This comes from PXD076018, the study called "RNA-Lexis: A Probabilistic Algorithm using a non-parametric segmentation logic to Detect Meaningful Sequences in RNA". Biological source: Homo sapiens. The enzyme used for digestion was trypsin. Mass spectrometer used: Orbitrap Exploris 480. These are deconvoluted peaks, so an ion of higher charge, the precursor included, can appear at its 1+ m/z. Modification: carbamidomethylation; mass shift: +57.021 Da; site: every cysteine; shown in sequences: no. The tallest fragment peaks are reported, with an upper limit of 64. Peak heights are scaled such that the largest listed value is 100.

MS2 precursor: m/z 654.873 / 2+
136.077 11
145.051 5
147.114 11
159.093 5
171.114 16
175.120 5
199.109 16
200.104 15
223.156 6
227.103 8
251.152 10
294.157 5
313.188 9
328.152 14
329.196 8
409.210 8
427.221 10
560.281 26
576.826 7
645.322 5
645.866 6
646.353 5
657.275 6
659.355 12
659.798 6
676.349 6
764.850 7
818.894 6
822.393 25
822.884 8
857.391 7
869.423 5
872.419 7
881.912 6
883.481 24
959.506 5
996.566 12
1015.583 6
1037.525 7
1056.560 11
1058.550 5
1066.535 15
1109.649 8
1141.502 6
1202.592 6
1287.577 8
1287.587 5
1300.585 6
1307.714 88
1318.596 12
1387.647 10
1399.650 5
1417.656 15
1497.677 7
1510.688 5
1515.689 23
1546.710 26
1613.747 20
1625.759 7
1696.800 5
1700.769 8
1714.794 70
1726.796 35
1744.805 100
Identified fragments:
y1 175.120
b2 200.104
b3 313.188
y3 329.196
parent-H2O 2+ 645.866
y9 883.481
y10 996.566
y11 1109.649
What it could be:
1. AQLLGGAQLQPGR (confidence 90%)
Elemental formula: C56H97N19O17
Calculated mass: 1307.7310 Da
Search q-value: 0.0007
Protein match: Protein PAT1 homolog 1 (PATL1, Q86TB9)
Residues: 264-276
Neutral mass: 1307.731 Da
Order taken from the database: A1-Q2, G5-Q10, P11-G12